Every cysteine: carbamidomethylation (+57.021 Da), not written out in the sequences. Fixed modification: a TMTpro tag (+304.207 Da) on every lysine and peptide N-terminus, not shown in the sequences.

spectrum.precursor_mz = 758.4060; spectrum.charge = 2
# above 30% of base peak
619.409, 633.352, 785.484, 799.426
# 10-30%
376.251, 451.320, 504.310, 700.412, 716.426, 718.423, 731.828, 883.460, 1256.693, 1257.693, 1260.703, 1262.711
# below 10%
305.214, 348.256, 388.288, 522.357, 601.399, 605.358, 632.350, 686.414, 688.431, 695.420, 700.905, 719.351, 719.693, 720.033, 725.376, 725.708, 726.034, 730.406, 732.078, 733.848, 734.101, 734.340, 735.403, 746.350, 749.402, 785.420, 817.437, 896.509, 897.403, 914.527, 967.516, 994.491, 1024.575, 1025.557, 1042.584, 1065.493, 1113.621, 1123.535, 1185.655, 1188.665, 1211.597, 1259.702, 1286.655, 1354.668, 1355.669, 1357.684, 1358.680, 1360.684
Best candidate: AQEPS(+79.97)PAK
ID confidence: secure
Chemical formula: C51[13C]14H109N12[15N]4O22P
Explained intensity: 63%
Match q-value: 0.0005
Protein's organism: Mus musculus
Order not shown by the fragments: none
Ions assigned:
633.352  b3
785.484  y5-H3PO4
619.409  y3
799.426  b5-H3PO4
883.460  y5
451.320  y1
504.310  b2
376.251  b1
967.516  b7-H3PO4
605.358  a3
1065.493  b7
1042.584  y7-H3PO4
749.402  prec-H2O^2
914.527  y6-H3PO4
1123.535  y7-NH3
688.431  y4-H3PO4
305.214  intact tag
897.403  b5
994.491  y6-H2O
348.256  a1
601.399  y3-H2O
522.357  y2
730.406  b4

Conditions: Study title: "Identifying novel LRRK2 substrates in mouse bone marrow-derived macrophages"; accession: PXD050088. The origin of the sample is Mus musculus. Experimental condition: material: bone marrow-derived macrophages. Protease: trypsin. Fragmentation was carried out by CID, with Orbitrap Eclipse as the instrument.